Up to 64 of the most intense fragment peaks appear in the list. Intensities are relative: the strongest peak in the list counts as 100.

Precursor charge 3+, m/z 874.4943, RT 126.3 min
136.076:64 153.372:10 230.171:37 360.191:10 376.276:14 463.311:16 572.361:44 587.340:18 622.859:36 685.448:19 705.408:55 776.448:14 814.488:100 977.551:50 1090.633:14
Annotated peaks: 814.488 = b6, 136.076 = imm Y, 705.408 = y5, 977.551 = b7, 572.361 = b4, 230.171 = cleaved tag, 685.448 = b5, 463.311 = y2, 376.276 = y1, 776.448 = y6, 1090.633 = b8
Top hit: (+229.16)-SAAILEYLTAEVLELAGNASK(+229.16)
Est. probability: 0.90
Monoisotopic mass: 2620.4729 Da
Share of listed intensity explained: 85%
Cleavages seen: 9 of 20
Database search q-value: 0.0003
Observed mass: 2620.461 Da
Specificity: one end was not made by the enzyme
Residues the ladder does not order: S1-I4, T9-L15, G17-A19

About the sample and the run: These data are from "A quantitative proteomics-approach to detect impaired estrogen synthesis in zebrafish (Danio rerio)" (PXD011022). Sampled organism(s): Danio rerio. The sample: material: testis; time: 21 days exposure. Proteins were subjected to digestion with trypsin. What were the spectra measured on? Q Exactive.